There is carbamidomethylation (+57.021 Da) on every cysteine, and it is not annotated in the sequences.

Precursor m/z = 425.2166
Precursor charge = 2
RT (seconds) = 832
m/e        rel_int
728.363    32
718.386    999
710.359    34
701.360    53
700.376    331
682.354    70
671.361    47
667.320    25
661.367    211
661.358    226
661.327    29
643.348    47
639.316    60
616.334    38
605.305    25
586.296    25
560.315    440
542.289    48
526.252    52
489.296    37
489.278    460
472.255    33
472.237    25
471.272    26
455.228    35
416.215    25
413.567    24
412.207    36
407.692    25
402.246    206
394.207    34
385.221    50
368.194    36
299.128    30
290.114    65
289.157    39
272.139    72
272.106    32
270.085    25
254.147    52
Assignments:
289.16  y2
402.25  y3
489.28  y4
560.32  y5
661.37  y6
718.39  y7
290.11  b3
272.14  y2-17
385.22  y3-17
471.27  y4-18
472.26  y4-17
643.35  y6-18
700.38  y7-18
701.36  y7-17
272.11  b3-18
416.22  precursor-18^2+
Ranked matches:
- MGTASLNR (confidence 99%)
Formula: C33H60N12O12S | Calculated mass: 848.4174 Da | Precursor mass error: +1.4 ppm | Explained intensity: 74% | Backbone bonds with an ion: 6 of 7 | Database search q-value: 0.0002 | From protein: Glycosyltransferase (CCNA_01065, A0A0H3C5G2) | Residues: 321-328 | Organism: Caulobacter vibrioides | Measured neutral mass: 848.419 Da | Order taken from the database: N7-R8

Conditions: Sample organism: Caulobacter vibrioides NA1000. Sample details: strain: NA1000; medium: PYE. Proteolysis: trypsin. What were the spectra measured on? timsTOF Pro.